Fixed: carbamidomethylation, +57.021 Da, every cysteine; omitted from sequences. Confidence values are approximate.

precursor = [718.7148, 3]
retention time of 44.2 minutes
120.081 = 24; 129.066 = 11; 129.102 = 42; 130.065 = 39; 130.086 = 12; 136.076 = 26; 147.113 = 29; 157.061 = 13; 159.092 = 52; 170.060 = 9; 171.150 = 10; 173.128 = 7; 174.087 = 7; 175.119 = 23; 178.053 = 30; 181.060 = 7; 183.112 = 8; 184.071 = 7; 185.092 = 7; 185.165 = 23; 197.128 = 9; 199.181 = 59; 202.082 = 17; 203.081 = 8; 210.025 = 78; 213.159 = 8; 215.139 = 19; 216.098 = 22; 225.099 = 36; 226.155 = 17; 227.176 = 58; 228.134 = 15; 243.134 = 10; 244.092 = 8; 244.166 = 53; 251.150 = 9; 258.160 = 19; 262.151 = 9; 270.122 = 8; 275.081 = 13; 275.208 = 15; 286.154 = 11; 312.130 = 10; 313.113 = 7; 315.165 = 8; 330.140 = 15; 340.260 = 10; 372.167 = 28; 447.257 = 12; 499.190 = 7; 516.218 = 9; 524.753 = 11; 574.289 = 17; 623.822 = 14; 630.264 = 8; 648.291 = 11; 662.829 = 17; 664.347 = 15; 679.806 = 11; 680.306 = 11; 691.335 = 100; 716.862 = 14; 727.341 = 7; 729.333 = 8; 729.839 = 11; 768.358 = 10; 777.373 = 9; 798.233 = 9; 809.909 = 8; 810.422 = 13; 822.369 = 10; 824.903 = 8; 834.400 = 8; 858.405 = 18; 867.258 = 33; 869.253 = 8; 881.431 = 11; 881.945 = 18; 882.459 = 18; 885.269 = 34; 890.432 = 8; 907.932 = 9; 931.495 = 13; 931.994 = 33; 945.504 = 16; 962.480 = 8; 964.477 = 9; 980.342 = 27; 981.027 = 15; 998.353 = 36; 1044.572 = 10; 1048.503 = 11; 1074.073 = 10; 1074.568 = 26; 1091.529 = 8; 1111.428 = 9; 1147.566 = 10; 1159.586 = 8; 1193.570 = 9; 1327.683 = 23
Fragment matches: 147.113 y1+ +K | 275.208 y2+ +K | 945.504 y8+ | 1044.572 y9+ +V | 1159.586 y10+ +D | 1327.683 y12+ +PA | 664.347 y12++ | 858.405 y15++ +NCN | 907.932 y16++ +V | 964.477 y17++ +L | 227.176 b2+ +IL | 340.260 b3+ +L | 129.102 y1-H2O+ | 130.086 y1-NH3+ | 810.422 b7-NH3+ | 199.181 a2+
Rank 1: ILLVNCNPADVGQQLEDKK
Posterior probability: 99%
Modified residues: only the fixed ones | Chemical formula: C92H156N26O31S | Monoisotopic mass: 2153.1151 Da | Mass error: +3.5 ppm | Explained intensity: 20% | Species: Homo sapiens | Observed mass: 2153.123 Da | Specificity: one end was not made by the enzyme | Residues whose order the peaks leave open: N5-N7, P8-A9, G12-D17

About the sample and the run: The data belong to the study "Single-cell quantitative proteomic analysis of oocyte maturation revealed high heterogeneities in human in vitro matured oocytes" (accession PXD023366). The biological material was derived from Homo sapiens. Recorded for this sample: material: oocyte (single cell); time: metaphase II; treatment: in vitro maturation. Peptides were produced with trypsin as the protease. Setup: Q Exactive HF, HCD.